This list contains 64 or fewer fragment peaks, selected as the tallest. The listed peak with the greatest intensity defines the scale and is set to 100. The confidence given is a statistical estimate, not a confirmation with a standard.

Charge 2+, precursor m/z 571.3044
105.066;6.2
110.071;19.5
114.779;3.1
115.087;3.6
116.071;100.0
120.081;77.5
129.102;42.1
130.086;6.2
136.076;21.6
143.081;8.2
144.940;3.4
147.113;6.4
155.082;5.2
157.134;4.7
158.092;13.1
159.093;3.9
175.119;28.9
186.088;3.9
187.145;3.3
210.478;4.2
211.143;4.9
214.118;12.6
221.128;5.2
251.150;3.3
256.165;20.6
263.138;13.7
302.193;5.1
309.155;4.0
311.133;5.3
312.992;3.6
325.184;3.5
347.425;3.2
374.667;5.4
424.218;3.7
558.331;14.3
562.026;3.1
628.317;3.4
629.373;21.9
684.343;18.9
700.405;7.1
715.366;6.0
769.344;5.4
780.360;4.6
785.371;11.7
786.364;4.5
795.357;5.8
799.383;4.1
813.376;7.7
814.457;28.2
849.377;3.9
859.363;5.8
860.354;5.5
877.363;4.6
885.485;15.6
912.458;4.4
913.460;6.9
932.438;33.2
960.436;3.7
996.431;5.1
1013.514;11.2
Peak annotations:
120.08: immonium F
175.12: y1
136.08: immonium Y
684.34: y5
158.09: y1-NH3
1013.51: y8
715.37: b6-H2O
912.46: y7
799.38: y6
Shortlist:
- KTLDQFYAR, very strong, 99%
Formula: C52H80N14O15 | Precursor error: +1.3 ppm | Cleavages seen: 5 of 8 | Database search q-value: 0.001 | Precursor neutral mass: 1140.594 Da

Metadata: Sample organism: Phaeodactylum tricornutum. Sample details: strain: Pt1 CCMP2561; material: cells; time: 7 days. The proteins were cleaved with trypsin. Spectra were recorded on Q Exactive HF using HCD fragmentation.